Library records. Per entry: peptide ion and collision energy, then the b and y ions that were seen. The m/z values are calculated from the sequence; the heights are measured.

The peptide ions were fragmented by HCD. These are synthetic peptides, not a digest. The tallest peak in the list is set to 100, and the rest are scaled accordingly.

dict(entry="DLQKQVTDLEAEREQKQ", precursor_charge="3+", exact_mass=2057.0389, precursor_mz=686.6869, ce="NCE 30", mz=np.array([147.076,229.118,275.171,344.690,357.177,403.230,407.227,444.730,464.740,485.272,509.252,521.282,532.273,565.794,585.804,613.330,623.307,673.831,688.374,712.399,723.365,763.894,787.394,813.446,817.416,828.415,851.442,888.453,892.445,915.471,928.473,956.492,1017.496,1041.557,1130.580,1245.607,1346.655]), abundance=np.array([100,42,26,8,29,8,5,16,11,8,8,5,3,26,5,18,5,24,8,16,29,5,42,5,11,11,53,24,16,13,26,39,13,5,5,5,5]), label=["y1","b2","y2","y5(2+)","b3","y3","b7(2+)","y7(2+)","b8(2+)","b4","y8(2+)","b9(2+)","y4","y9(2+)","b10(2+)","b5","y10(2+)","y11(2+)","y5","b6","y12(2+)","b13(2+)","y13(2+)","b7","y6","b14(2+)","y14(2+)","y7","b15(2+)","y15(2+)","b8","b16(2+)","y8","b9","y9","y10","y11"])

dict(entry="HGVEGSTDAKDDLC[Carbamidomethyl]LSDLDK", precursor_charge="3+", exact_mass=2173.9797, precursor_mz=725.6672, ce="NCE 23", mz=np.array([147.113,549.247,696.837,783.327,850.398,854.364,900.889,941.423,990.957,1014.944,1019.468,1193.535]), abundance=np.array([17,17,100,67,17,33,33,33,33,17,50,33]), label=["y1","b11(2+)","y12(2+)","b8","y7","b9","b17(2+)","y17(2+)","y18(2+)","b19(2+)","y19(2+)","y10"])

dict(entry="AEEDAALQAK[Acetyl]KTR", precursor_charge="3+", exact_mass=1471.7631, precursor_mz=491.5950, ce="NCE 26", mz=np.array([201.087,276.167,330.130,387.235,404.262,443.777,479.296,514.814,572.328,574.367,636.849,645.404,701.370,773.463,886.547,957.584]), abundance=np.array([23,2,1,3,2,9,12,14,27,2,100,5,14,6,3,1]), label=["b2","y2","b3","y6(2+)","y3","y7(2+)","y8(2+)","y9(2+)","y10(2+)","y4","y11(2+)","y5","y12(2+)","y6","y7","y8"])

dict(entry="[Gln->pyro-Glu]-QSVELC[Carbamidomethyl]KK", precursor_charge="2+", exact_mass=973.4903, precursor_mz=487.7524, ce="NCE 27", mz=np.array([147.113,199.071,274.665,275.208,298.140,339.186,388.720,427.182,432.236,435.238,540.266,548.323,677.365,776.433]), abundance=np.array([35,7,2,28,33,34,48,65,12,86,15,100,59,5]), label=["y1","b2","y4(2+)","y2","b3","y5(2+)","y6(2+)","b4","y7(2+)","y3","b5","y4","y5","y6"])

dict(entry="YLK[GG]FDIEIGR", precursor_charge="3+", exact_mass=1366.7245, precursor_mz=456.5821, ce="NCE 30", mz=np.array([173.116,175.119,232.140,277.155,294.179,345.224,391.198,425.227,474.267,519.293,546.296,587.351,666.361,702.378,781.388,849.446,894.472,1023.515]), abundance=np.array([2,16,39,11,4,81,5,6,100,19,10,24,3,18,21,14,6,2]), label=["y3(2+)","y1","y2","b2","y5(2+)","y3","b5(2+)","y7(2+)","y4","b3","y8(2+)","y5","b4","y6","b5","y7","b6","b7"])

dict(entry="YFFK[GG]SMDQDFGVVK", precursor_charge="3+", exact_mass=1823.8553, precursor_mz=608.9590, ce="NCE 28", mz=np.array([147.113,246.181,275.173,311.139,345.250,350.676,396.716,402.271,454.230,458.207,517.226,519.750,549.340,563.266,664.366,684.335,700.345,757.869,787.377,792.425,831.403,907.452,918.418,1033.445,1038.492,1125.525,1367.662]), abundance=np.array([12,17,1,43,2,1,1,15,2,4,3,2,25,1,29,38,5,100,4,20,21,33,3,3,11,39,2]), label=["y1","y2","y5(2+)","b2","y3","b4(2+)","y7(2+)","y4","y8(2+)","b3","b7(2+)","y9(2+)","y5","y10(2+)","y6","y11(2+)","b4","y12(2+)","b5","y7","y13(2+)","y8","b6","b7","y9","y10","y11"])

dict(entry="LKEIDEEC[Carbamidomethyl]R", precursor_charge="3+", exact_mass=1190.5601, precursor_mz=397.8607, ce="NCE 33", mz=np.array([175.119,242.186,300.174,335.150,371.229,464.192,539.745,593.235,599.340,708.262,821.346,950.388]), abundance=np.array([78,26,8,100,42,67,10,42,15,8,17,11]), label=["y1","b2","b5(2+)","y2","b3","y3","y8(2+)","y4","b5","y5","y6","y7"])

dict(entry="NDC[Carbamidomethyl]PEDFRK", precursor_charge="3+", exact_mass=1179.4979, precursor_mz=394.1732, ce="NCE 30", mz=np.array([147.113,225.645,230.077,283.158,303.214,347.680,390.108,396.206,450.282,476.221,565.309,694.352,791.405]), abundance=np.array([5,35,11,6,6,6,3,100,33,11,25,29,33]), label=["y1","y3(2+)","b2","y4(2+)","y2","y5(2+)","b3","y6(2+)","y3","y7(2+)","y4","y5","y6"])

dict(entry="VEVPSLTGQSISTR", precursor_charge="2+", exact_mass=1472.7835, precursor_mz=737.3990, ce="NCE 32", mz=np.array([175.119,229.118,276.167,328.187,363.199,476.283,563.315,573.809,623.344,691.373,748.395,849.442,962.527,1049.559,1146.611,1245.680]), abundance=np.array([5,82,1,8,8,3,10,70,14,5,30,48,15,26,100,6]), label=["y1","b2","y2","b3","y3","y4","y5","y11(2+)","y12(2+)","y6","y7","y8","y9","y10","y11","y12"])

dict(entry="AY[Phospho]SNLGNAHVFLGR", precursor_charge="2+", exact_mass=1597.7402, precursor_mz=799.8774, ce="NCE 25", mz=np.array([175.119,232.140,315.074,345.224,402.106,492.293,516.149,542.307,591.361,599.328,629.233,642.844,686.255,728.420,799.457,871.335,913.500,970.522,1008.393,1083.606,1107.462,1254.530,1284.681,1367.614,1424.636]), abundance=np.array([15,49,27,26,8,80,31,16,38,18,39,63,4,47,33,7,20,100,29,24,44,19,6,28,6]), label=["y1","y2","b2","y3","b3","y4","b4","y10(2+)","y5","y11(2+)","b5","y12(2+)","b6","y6","y7","b8","y8","y9","b9","y10","b10","b11","y12","b12","b13"])

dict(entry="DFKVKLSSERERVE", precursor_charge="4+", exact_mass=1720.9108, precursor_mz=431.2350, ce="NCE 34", mz=np.array([148.060,247.129,263.103,344.690,366.226,391.198,403.230,409.212,411.558,444.581,452.728,487.279,490.266,496.244,532.273,536.302,552.786,616.833,666.367,730.415]), abundance=np.array([13,1,3,8,2,3,5,2,4,6,14,28,9,100,4,14,72,52,37,3]), label=["y1","y2","b2","y5(2+)","b6(2+)","b3","y3","y6(2+)","y10(3+)","y11(3+)","y7(2+)","y12(3+)","b4","y8(2+)","y4","y13(3+)","y9(2+)","y10(2+)","y11(2+)","y12(2+)"])